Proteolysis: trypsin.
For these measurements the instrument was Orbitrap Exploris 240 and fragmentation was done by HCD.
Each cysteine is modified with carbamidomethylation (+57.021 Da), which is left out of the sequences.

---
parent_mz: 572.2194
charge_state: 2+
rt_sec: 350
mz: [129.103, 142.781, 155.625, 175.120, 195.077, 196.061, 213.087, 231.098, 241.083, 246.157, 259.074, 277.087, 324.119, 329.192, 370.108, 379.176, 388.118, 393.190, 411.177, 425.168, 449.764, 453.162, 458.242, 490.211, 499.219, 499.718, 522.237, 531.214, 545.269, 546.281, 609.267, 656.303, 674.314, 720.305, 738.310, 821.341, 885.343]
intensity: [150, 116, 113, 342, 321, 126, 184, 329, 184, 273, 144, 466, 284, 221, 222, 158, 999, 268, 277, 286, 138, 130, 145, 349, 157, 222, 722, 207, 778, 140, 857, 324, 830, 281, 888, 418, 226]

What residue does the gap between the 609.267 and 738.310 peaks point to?
Gap: 129.043 | Match: glutamate (E) | Residue mass: 129.043

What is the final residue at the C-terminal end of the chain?
Arginine [R].

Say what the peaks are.
y(1)+ 175.120; a(2)+ 231.098; b(2)-H2O+ 241.083; y(2)+ 246.157; EM[+15.9949]-H2O internal 259.074; EM[+15.9949] internal 277.087; y(3)-CH4SO+ 329.192; b(3)-H2O+ 388.118; y(3)+ 393.190; y(4)+ 522.237; y(5)-CH4SO+ 545.269; y(5)+ 609.267; y(6)-CH4SO+ 674.314; y(6)-H2O+ 720.305; y(6)+ 738.310; y(7)+ 885.343

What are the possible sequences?
EEM[+15.9949]ESEM[+15.9949]AR
Probability correct: 99%

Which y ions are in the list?
y1, y2, y3, y4, y5, y6 and y7.

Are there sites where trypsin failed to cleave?
None were missed.

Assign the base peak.
At m/z 388.118 the ion is b(3)-H2O+, which denotes the first 3 residues (EEM), charge 1+ after loss of water.